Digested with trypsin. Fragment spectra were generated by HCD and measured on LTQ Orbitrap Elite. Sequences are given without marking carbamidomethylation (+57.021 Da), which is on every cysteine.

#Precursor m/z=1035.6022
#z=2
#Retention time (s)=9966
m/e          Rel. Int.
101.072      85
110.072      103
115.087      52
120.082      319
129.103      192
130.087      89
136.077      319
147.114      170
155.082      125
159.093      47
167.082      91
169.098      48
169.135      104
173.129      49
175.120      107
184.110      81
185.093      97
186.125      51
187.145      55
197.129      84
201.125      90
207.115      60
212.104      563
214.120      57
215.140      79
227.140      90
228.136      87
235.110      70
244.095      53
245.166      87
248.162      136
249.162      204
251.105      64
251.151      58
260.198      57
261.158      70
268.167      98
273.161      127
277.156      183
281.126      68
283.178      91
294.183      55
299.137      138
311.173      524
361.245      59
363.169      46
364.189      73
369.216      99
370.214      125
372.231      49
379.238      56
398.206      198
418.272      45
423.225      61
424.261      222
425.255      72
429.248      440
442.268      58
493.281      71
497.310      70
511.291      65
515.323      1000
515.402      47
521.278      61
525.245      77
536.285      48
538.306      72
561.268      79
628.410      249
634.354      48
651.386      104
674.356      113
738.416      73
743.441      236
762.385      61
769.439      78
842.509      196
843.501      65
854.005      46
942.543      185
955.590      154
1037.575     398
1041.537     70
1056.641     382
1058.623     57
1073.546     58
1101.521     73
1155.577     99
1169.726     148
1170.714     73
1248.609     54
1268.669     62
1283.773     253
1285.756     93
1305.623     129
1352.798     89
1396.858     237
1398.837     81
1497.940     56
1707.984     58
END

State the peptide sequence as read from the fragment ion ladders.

The precursor sits at m/z 1035.6022 with charge 2+, so the neutral mass is 2069.190 Da.

y series, C-terminal residue first, counted from water plus a proton (19.018):
y1 147.114: +128.096 = K
y2 248.162: +101.048 = T
y3 361.245: +113.083 = L/I
y4 418.272: +57.027 = G
y5 515.323: +97.051 = P
y6 628.410: +113.087 = L/I
y7 743.441: +115.031 = D
y8 842.509: +99.068 = V
y9 955.590: +113.081 = L/I
y10 1056.641: +101.051 = T
y11 1169.726: +113.085 = L/I
y12 1283.773: +114.047 = N
y13 1396.858: +113.085 = L/I
From: last y ion; to: whole peptide (MH+); difference: 673.34 = an unread stretch

b series read N-terminus first; origin at a proton (1.007):
b2 277.156: +276.149 = tentatively L/I + Y, order unknown
b3 364.189: +87.033 = S
b(n) 674.356: +310.167 = an unread stretch

From these steps alone: [276.149]S[310.167]LNLTLVDLPGLTK. Leu and Ile weigh the same, so both are written L.

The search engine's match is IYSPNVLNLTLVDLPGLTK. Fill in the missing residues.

IY weighs 276.147, for the gap of 276.149.
PNV weighs 310.164, for the gap of 310.167.
The whole peptide comes to 2069.177 Da, against 2069.190 measured.

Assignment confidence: 99%
Fragment matches: 129.103 -> y1-H2O+ | 130.087 -> y1-NH3+ | 136.077 -> Imm-Y | 147.114 -> y1+ | 248.162 -> y2+ | 249.162 -> a2+ | 268.167 -> int(LPG) | 277.156 -> b2+ | 281.126 -> int(SPN-H2O) | 299.137 -> int(SPN) | 311.173 -> int(PNV) | 361.245 -> y3+ | 364.189 -> b3+ | 369.216 -> int(PGLT) | 398.206 -> int(SPNV) | 418.272 -> y4+ | 424.261 -> int(PNVL) | 442.268 -> int(LNLT) | 497.310 -> y5-H2O+ | 515.323 -> y5+ | 538.306 -> int(PNVLN) | 628.410 -> y6+ | 651.386 -> int(PNVLNL) | 674.356 -> b6+ | 743.441 -> y7+ | 769.439 -> b7-H2O+ | 842.509 -> y8+ | 854.005 -> y16++ | 955.590 -> y9+ | 1056.641 -> y10+ | 1169.726 -> y11+ | 1283.773 -> y12+ | 1396.858 -> y13+